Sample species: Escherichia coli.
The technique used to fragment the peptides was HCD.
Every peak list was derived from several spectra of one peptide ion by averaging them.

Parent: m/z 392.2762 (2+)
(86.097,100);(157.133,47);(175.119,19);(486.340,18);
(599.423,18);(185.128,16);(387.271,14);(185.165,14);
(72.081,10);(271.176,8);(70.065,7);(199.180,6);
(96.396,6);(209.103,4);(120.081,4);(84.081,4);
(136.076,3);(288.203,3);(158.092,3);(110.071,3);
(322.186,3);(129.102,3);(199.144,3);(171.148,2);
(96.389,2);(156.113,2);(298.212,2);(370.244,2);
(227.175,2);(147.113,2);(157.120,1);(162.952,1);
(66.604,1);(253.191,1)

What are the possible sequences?
* ALLVVLR [99%]

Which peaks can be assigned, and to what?
72.081: V immonium; 86.097: L/I immonium; 157.133: a2+; 158.092: y1-NH3+; 171.148: VV-CO internal; 175.119: y1+; 185.128: b2+; 199.144: VV internal; 199.180: LL-CO internal; 227.175: LL internal; 271.176: y2-NH3+; 288.203: y2+; 298.212: b3+; 370.244: y3-NH3+; 387.271: y3+; 486.340: y4+; 599.423: y5+

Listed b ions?
b2 and b3.